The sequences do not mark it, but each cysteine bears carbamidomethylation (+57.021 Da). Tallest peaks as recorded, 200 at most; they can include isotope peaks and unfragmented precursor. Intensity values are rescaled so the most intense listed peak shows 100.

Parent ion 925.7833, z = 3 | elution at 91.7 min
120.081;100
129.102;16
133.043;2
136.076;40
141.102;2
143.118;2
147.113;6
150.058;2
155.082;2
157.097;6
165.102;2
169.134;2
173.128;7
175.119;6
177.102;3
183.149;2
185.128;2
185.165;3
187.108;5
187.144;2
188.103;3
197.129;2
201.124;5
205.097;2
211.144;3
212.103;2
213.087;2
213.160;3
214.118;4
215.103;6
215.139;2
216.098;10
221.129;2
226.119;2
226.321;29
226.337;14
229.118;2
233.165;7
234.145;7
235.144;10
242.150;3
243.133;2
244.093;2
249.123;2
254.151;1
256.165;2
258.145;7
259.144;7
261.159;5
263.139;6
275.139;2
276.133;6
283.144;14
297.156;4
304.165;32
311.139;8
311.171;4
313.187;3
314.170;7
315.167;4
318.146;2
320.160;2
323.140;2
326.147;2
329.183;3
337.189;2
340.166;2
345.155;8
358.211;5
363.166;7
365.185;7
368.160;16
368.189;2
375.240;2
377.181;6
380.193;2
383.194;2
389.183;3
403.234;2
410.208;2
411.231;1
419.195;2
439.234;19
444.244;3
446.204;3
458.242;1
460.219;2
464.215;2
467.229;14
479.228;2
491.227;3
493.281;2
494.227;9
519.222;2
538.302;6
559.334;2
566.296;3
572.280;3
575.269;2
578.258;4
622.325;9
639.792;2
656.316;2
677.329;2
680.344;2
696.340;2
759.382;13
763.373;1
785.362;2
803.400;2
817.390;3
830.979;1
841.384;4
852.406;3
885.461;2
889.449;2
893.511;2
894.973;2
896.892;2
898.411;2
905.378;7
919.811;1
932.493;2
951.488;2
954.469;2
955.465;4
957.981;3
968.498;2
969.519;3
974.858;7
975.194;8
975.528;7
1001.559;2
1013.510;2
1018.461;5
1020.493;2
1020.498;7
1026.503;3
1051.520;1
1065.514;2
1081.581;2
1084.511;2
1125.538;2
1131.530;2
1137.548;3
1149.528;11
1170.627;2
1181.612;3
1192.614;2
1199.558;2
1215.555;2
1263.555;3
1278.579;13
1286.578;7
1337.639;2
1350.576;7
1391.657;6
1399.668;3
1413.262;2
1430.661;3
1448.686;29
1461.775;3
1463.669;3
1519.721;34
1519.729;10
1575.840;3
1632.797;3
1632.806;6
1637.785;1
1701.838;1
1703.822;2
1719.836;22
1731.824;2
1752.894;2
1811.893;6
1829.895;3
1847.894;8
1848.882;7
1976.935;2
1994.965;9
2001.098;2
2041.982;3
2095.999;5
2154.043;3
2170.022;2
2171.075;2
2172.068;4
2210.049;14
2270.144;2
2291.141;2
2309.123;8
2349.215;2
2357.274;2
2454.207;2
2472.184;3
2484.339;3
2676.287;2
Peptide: VGFYVNTFQSIAGLEENFHKEMSK (confidence 99%)
PTMs: none
Molecular formula: C126H187N31O38S
Theoretical neutral mass: 2774.3374 Da
Bonds covered: 22 of 23
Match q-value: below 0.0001
Species: Rattus norvegicus
Neutral mass: 2774.328 Da
Residues the ladder does not order: N17-F18
Assigned peaks:
immonium F	120.081
a2	129.102
immonium Y	136.076
y1	147.113
b2	157.097
int. GF-28	177.102
int. IA	185.128
int. NT-28	188.103
int. GF	205.097
int. VN	214.118
int. LE-28	215.139
int. NT	216.098
int. TF-28	221.129
y2	234.145
int. YV-28	235.144
int. IAG	242.150
int. LE	243.133
int. EN	244.093
int. TF	249.123
int. YV	263.139
int. FQ	276.133
int. FY-28	283.144
int. VNT-18	297.156
b3	304.165
int. FY	311.139
int. QSI-18	311.171
int. VNT	315.167
int. QSI	329.183
int. NTF-18	345.155
int. NTF	363.166
y3	365.185
int. GFY	368.160
int. YVN	377.181
y6^2	380.193
int. FYV	410.208
a4	439.234
int. TFQS	464.215
b4	467.229
int. NTFQ	491.227
y4	494.227
a5	538.302
b5	566.296
y9^2	575.269
y5	622.325
y10^2	639.792
b6	680.344
y11^2	696.340
y6	759.382
b7-18	763.373
y8	1020.498
b10-18	1125.538
y9-18	1131.530
y9	1149.528
y10	1278.579
y11	1391.657
y12-18	1430.661
y12	1448.686
y13	1519.721
y14	1632.806
y15-18	1701.838
y15	1719.836
y16-18	1829.895
y16	1847.894
y16 isotope	1848.882
y17	1994.965
y18	2095.999
b19	2154.043
y19	2210.049
y20	2309.123
y21	2472.184
y23	2676.287
Looks chimeric with: TVGMLSNMISFYDM(ox)AR (2+), giving y1 175.119, b2 201.124, b3 258.145, b4 389.183, y7 905.378, y8 1018.461, y10 1263.555, y11 1350.576, y12 1463.669

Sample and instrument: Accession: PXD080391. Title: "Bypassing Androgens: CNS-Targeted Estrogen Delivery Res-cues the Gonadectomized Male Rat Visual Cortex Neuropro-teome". Sample source (organism): Rattus norvegicus. The study asks how androgen deprivation by orchiectomy changes the visual cortex proteome of male Brown Norway rats. It also tests whether brain-targeted estradiol delivery from DHED prodrug eye drops reverses these changes. The discovery comparison is intact (naive) versus orchiectomized rats, n=5 each; a second set compares orchiectomized rats given DHED or vehicle eye drops for 21 days. The sample: strain: Brown Norway; material: visual cortex; treatment: orchiectomy. The proteins were cleaved with trypsin. Recorded on Orbitrap Exploris 480.